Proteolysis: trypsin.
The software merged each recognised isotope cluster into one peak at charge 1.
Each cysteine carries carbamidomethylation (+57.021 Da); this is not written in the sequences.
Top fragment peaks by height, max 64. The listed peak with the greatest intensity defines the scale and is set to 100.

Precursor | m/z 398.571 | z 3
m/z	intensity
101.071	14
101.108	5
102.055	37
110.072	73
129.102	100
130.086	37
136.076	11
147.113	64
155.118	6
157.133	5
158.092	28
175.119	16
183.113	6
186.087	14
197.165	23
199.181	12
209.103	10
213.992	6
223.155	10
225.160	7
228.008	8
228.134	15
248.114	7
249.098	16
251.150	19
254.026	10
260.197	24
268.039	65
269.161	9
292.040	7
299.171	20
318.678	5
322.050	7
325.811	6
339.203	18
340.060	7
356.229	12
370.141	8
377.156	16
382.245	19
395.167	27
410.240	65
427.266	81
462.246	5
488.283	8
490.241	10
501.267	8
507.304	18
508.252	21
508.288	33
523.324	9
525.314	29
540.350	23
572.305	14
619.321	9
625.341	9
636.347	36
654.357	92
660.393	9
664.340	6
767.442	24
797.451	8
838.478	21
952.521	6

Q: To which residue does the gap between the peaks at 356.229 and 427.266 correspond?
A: The step is 71.037; alanine (A) has residue mass 71.037 and matches it.

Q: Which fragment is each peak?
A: 101.071: Q immonium, 101.108: a1, 102.055: E immonium, 110.072: H immonium, 129.102: y1-H2O, 130.086: y1-NH3, 147.113: y1, 158.092: internal-NA-CO, 186.087: internal-NA, 223.155: internal-HI-CO, 225.160: b2-NH3, 228.134: internal-IN, 251.150: internal-HI, 260.197: y2, 299.171: internal-INA, 318.678: y5-H2O++, 339.203: b3-NH3, 356.229: b3, 377.156: internal-EQH-H2O, 395.167: internal-EQH, 410.240: b4-NH3, 427.266: b4, 507.304: y4-H2O, 508.252: internal-LEQH, 508.288: y4-NH3, 523.324: b5-NH3, 525.314: y4, 540.350: b5, 636.347: y5-H2O, 654.357: y5, 767.442: y6, 797.451: b7, 838.478: y7, 952.521: y8

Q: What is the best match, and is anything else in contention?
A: KINALEQHIK (very strong, 99%)

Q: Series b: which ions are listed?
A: b3, b4, b5 and b7.